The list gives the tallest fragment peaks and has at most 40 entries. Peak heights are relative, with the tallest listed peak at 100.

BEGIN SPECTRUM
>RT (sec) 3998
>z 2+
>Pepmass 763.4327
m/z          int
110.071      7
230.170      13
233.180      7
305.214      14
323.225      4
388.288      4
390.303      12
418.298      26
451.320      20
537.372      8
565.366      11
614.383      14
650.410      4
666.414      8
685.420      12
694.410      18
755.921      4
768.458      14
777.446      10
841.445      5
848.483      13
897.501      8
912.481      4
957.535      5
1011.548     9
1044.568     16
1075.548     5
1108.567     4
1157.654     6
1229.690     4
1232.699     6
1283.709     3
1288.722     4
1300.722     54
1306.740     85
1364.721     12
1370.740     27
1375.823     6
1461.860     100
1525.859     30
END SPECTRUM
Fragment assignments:
451.320 → y1+
614.383 → y2+
685.420 → y3+
1108.567 → y6+
418.298 → b1+
565.366 → b2+
694.410 → b3+
841.445 → b4+
912.481 → b5+
1075.548 → b6+
768.458 → y4-CH4SO+
897.501 → y5-CH4SO+
1044.568 → y6-CH4SO+
777.446 → b4-CH4SO+
848.483 → b5-CH4SO+
1011.548 → b6-CH4SO+
390.303 → a1+
537.372 → a2+
666.414 → a3+
1525.859 → prec+
305.214 → cleaved tag
Candidate peptides:
  (tmtpro)-LFEM(ox)AYK(tmtpro): almost certain
Calculated mass: 1524.8507 Da | Bond coverage: 6 of 6 | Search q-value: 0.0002 | Protein: Stress-70 protein, mitochondrial (Hspa9, P48721) | Order not fixed by the main ion series: none

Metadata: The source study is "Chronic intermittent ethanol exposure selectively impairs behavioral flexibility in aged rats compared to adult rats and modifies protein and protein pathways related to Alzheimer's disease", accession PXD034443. The sample material stems from Rattus norvegicus. The sample: material: hippocampus; time: young adult (8 weeks old at start); tmt mix: ethanol gavage and water gavage rats; fraction: 13. Peptides were produced with trypsin as the protease. MS used: Q Exactive HF.